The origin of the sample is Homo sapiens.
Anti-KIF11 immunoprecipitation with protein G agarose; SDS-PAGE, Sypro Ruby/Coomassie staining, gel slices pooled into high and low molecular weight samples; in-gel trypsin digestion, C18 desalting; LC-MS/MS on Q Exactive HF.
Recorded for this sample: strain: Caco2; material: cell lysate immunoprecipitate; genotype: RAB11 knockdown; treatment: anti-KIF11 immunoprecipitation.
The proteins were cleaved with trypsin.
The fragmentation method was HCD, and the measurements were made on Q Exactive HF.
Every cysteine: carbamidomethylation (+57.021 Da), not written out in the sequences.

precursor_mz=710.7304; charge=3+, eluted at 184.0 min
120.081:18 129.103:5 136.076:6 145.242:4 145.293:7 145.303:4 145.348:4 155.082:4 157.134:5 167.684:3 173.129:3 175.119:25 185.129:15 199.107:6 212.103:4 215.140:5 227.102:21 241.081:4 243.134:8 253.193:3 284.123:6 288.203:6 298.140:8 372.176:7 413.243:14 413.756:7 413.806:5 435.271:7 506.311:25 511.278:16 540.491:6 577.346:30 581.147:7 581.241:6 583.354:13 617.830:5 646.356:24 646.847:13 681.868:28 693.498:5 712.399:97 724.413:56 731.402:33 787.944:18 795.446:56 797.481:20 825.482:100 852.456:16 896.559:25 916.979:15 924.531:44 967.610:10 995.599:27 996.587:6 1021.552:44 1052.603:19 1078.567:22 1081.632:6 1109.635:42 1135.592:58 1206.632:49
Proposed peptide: RLALEELVAGGPEAFAAFLR
ID confidence: 99%
Mass error: +2.8 ppm
Backbone bonds with an ion: 14 of 19
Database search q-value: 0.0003
Protein's organism: Homo sapiens
Residues whose order the peaks leave open: R1-E5, P12-E13
What each peak is:
825.482,b7+
712.399,b6+
1135.592,y11+
724.413,y6+
795.446,y7+
1206.632,y12+
1021.552,y9+
1109.635,b11+
577.346,y5+
995.599,b9+
175.119,y1+
506.311,y4+
1078.567,y10+
227.102,int(PE)
1052.603,b10+
120.081,Imm-F
511.278,y9++
185.129,int(LA)
413.243,b7++
583.354,b5+
298.140,int(PEA)
243.134,int(LE)
435.271,y3+
372.176,int(LEE)
1081.632,a11+
288.203,y2+
199.107,int(PE-CO)
284.123,int(GPE)
215.140,int(LE-CO)
157.134,int(LA-CO)
212.103,int(GGP)
155.082,int(GP)